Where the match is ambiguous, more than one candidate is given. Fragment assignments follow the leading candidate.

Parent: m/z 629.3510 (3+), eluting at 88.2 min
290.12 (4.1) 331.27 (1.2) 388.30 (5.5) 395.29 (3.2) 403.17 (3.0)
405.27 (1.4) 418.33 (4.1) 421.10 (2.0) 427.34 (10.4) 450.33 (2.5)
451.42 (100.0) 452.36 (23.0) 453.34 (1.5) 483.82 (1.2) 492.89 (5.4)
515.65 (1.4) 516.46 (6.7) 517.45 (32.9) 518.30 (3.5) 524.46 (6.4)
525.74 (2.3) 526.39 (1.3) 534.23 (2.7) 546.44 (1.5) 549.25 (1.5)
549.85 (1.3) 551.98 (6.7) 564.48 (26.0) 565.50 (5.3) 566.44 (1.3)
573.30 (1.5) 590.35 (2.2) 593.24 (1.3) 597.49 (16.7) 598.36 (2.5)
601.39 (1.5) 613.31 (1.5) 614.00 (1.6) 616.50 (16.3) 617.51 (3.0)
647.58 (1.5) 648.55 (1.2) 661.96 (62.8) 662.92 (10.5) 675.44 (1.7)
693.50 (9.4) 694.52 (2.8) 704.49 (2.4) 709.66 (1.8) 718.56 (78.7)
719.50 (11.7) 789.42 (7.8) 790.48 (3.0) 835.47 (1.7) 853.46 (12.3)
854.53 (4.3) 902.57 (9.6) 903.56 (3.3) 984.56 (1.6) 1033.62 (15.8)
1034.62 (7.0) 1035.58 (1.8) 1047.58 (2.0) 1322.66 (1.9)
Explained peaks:
395.29 → b5++
427.34 → y4++
451.42 → y1+
452.36 → y1+ 13C
492.89 → y5++
517.45 → b7++
564.48 → y2+
565.50 → y2+ 13C
590.35 → b3+
597.49 → b8++
661.96 → b9++
693.50 → y3+
694.52 → y3+ 13C
718.56 → b10++
789.42 → b5+
790.48 → b5+ 13C
853.46 → y4+
854.53 → y4+ 13C
902.57 → b6+
903.56 → b6+ 13C
984.56 → y5+
1033.62 → b7+
1034.62 → b7+ 13C
1322.66 → b9+
Suggested sequence: [TMTpro]-DGLAQLMC[Carbamidomethyl]ELK[TMTpro]
Match probability: 0.99
Runners-up: nothing close
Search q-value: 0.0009
Taxon: Homo sapiens
Order not shown by the fragments: D1-L3, A4-Q5

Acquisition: Biological source: Homo sapiens. The digestion used trypsin. Acquisition: CID on Orbitrap Eclipse. Fragment tolerance: 0.5 m/z.